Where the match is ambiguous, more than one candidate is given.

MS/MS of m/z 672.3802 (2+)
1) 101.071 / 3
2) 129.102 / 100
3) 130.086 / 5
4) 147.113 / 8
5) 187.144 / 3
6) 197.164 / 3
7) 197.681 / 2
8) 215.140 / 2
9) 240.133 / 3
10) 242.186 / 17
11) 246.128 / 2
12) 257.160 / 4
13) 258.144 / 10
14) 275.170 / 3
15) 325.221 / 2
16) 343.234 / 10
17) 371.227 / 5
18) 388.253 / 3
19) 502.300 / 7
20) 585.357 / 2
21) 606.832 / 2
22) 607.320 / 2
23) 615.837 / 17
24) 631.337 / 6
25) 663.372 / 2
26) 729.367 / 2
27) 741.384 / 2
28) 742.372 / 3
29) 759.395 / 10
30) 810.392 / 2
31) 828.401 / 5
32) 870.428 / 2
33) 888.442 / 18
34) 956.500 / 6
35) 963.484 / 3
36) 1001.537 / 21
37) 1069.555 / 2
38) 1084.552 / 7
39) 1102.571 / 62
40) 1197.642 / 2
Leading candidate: IKTLEQENLQK
Confidence: very high, 99%
Mods: none | Formula: C58H102N16O20 | Theoretical neutral mass: 1342.7456 Da | Precursor mass error: +0.2 ppm | From protein: Tropomyosin (SMACR_07536, A0A8S9A0W7) | Location: 29-39 | Organism: Sordaria macrospora
Annotation: y1 = 147.113 | y2 = 275.170 | y3 = 388.253 | y4 = 502.300 | y5 = 631.337 | y6 = 759.395 | y7 = 888.442 | y8 = 1001.537 | y9 = 1102.571 | y10^2+ = 615.837 | b2 = 242.186 | b3 = 343.234 | b5 = 585.357 | b8 = 956.500 | b10 = 1197.642 | y1-H2O = 129.102 | y1-NH3 = 130.086 | y2-H2O = 257.160 | y2-NH3 = 258.144 | y3-NH3 = 371.227 | y6-H2O = 741.384 | y6-NH3 = 742.372 | y7-H2O = 870.428 | y9-H2O = 1084.552 | y10-H2O^2+ = 606.832 | y10-NH3^2+ = 607.320 | b3-H2O = 325.221 | parent-H2O^2+ = 663.372 | TL-CO internal = 187.144 | TL internal = 215.140 | imm Q = 101.071

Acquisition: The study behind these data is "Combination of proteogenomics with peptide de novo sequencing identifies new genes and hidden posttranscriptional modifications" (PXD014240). The sample comes from Sordaria macrospora. The sample: strain: R19027 (wild type); genotype: wild type; genome: PRJNA391581; material: mycelium; time: 7 days; medium: BMM liquid medium; method: trypsin digestion, pH 8. Enzyme used for proteolysis: trypsin.